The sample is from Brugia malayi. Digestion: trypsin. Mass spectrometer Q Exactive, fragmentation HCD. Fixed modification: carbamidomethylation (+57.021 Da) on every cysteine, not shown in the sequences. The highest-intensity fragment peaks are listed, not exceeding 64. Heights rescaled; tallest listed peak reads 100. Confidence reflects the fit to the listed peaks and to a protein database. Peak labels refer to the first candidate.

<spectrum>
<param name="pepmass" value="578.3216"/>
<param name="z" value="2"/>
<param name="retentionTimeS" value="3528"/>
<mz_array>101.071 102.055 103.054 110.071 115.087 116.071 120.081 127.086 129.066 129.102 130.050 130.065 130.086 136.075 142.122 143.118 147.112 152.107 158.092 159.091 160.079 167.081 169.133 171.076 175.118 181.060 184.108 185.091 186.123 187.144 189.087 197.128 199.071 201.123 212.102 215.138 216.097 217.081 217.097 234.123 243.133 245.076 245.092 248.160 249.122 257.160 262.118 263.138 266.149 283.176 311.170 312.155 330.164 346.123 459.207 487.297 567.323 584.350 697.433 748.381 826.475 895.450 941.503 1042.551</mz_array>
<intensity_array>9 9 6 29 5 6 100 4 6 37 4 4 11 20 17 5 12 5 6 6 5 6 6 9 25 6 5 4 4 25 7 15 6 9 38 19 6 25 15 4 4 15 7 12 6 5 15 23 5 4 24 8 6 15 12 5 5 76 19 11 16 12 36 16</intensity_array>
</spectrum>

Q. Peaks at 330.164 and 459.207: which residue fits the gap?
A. The interval measures 129.043 and matches glutamate (E), residue mass 129.043.

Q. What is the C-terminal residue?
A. It is arginine (R).

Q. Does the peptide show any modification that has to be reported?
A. None.

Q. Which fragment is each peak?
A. 175.118 y(1) +R | 487.297 y(4) +NVV | 584.350 y(5) +P | 697.433 y(6) +L | 826.475 y(7) +E | 941.503 y(8) +D | 1042.551 y(9) +T | 215.138 b(2) +IT | 330.164 b(3) +D | 459.207 b(4) +E | 158.092 y(1)-NH3 | 257.160 y(2)-NH3 | 567.323 y(5)-NH3 | 197.128 b(2)-H2O | 312.155 b(3)-H2O | 187.144 a(2) | 311.170 internal PNV | 346.123 internal TDE | 102.055 E immonium

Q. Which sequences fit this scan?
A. ITDELPNVVR
Confidence in the match: 99%

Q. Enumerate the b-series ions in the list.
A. b2, b3 and b4.

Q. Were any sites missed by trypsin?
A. No.

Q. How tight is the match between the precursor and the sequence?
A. The theoretical m/z is 578.3220, which gives an error of -0.8 ppm.